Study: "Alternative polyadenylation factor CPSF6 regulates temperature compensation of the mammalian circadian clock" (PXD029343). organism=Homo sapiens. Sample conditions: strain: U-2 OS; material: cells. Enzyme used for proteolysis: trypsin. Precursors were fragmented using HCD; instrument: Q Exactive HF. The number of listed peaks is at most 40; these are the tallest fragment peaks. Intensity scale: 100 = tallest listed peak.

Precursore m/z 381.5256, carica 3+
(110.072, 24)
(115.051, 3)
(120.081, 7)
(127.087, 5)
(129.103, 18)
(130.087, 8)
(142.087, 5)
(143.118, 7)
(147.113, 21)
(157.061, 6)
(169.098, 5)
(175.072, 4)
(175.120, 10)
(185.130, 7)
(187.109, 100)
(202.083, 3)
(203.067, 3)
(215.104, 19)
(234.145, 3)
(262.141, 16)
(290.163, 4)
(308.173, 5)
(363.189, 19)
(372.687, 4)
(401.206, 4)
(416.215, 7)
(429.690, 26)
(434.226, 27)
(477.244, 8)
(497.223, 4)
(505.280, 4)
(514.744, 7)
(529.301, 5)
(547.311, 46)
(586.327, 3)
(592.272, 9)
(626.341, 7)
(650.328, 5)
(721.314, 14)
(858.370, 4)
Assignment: LGIHEDSTNR as its M+1 isotope (prob. 90%)
Calculated monoisotopic mass: 1140.5523 Da
Neutral mass: 1141.555 Da (M+1 peak)
Interpreted peaks: {"y1": 175.12, "y4": 477.24, "y5": 592.27, "y6": 721.31, "y7": 858.37, "y7^2": 429.69, "y9^2": 514.74, "a2": 143.12, "int GIH": 308.17, "imm. H": 110.07}